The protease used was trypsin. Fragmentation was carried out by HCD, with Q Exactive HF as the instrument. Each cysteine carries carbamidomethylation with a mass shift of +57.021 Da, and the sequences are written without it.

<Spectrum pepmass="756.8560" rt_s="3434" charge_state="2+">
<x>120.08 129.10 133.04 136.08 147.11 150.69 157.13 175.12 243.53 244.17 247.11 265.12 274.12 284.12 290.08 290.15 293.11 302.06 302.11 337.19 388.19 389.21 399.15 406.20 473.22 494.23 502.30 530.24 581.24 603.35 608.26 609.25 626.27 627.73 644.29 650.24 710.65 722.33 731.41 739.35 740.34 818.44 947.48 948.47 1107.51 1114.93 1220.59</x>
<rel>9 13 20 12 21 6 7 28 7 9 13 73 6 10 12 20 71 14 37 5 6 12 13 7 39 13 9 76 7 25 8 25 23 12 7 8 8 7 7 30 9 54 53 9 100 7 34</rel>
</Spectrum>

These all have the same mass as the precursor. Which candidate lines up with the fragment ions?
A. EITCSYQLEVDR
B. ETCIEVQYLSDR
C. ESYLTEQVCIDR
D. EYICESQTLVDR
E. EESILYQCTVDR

EYICESQTLVDR, candidate D. Matched b and y fragment ions: 3 for A, 2 for B, 2 for C, 12 for D and 3 for E.

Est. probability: 99%
Assignments: y9 at 1107.51; a2 at 265.12; b2 at 293.11; y7 at 818.44; y8 at 947.48; y10 at 1220.59; y1 at 175.12; y5 at 603.35; imm(C(cam)) at 133.04; y2 at 290.15; internal CE at 290.08; imm(Y) at 136.08; y3 at 389.21; y4 at 502.30; y6 at 731.41; b3 at 406.20; internal IC at 274.12; b3-H2O at 388.19